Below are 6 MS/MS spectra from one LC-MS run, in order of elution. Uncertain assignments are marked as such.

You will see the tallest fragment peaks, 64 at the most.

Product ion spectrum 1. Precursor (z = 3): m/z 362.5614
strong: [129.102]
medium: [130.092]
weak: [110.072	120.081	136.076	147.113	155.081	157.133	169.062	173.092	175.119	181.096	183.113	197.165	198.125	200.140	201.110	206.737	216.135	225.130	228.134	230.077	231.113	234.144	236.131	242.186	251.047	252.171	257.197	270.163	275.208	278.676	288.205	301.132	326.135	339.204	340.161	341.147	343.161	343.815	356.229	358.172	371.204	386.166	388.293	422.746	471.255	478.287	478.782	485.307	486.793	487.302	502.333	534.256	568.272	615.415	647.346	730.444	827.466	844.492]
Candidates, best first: not identified

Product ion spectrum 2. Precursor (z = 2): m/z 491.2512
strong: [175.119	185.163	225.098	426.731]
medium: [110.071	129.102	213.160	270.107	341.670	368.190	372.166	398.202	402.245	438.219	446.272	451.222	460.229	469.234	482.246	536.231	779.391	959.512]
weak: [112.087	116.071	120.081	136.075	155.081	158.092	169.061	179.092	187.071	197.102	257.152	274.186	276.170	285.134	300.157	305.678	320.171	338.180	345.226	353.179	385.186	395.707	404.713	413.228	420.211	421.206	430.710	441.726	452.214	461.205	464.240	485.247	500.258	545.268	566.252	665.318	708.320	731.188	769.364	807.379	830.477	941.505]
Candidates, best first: unidentified

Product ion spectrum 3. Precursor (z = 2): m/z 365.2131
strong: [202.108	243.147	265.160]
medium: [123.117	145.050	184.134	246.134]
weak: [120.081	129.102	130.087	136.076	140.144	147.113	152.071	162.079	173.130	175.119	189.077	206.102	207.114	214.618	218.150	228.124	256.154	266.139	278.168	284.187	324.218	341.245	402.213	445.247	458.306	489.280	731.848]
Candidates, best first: no confident match

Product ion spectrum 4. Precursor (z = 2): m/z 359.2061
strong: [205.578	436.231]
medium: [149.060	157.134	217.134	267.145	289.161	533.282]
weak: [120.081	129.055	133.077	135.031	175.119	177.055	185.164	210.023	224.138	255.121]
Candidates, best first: {"ALPFGGR": "80%"}
Matched peaks: immonium F 120.081 | a2 157.134 | y1 175.119 | y5²⁺ 267.145 | y3 289.161 | y4 436.231 | y5 533.282

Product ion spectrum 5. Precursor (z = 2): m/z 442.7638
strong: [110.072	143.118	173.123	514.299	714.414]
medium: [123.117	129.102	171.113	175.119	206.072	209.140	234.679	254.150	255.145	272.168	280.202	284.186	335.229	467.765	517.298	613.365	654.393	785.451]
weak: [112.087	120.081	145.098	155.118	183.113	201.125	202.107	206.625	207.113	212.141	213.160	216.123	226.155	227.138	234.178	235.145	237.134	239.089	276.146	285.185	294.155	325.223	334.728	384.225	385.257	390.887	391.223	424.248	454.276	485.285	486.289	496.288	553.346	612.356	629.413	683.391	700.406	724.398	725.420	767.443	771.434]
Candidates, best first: no reliable match

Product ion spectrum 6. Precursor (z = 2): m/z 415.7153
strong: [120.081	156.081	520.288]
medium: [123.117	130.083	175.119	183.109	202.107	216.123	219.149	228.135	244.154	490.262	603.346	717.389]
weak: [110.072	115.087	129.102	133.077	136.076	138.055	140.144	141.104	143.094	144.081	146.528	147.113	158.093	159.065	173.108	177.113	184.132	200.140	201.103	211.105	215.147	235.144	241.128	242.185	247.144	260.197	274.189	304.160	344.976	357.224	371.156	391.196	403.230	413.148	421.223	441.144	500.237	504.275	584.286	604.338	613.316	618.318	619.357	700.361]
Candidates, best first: no peptide assigned

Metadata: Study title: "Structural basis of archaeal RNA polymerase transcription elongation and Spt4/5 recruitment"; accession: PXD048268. The sample material stems from Pyrococcus furiosus. Structure-function study of archaeal RNA polymerase and Spt4/5 in Pyrococcus furiosus. Affinity purification-mass spectrometry compared His-tagged RNA polymerase (rpoD-tagged strain) pulldowns with a His-tag-only control strain to identify interacting proteins, four replicates each. Experimental condition: material: His-tag affinity eluate from cell lysate; genotype: His-tagged rpoD (RNA polymerase subunit D); treatment: pulldown bait: His-tagged RNA polymerase; time: 12 hours growth; medium: half-strength SME with yeast extract, peptone, pyruvate; setting: 95 °C, anaerobic. The proteins had been digested by trypsin. Analysis was carried out on Q Exactive HF.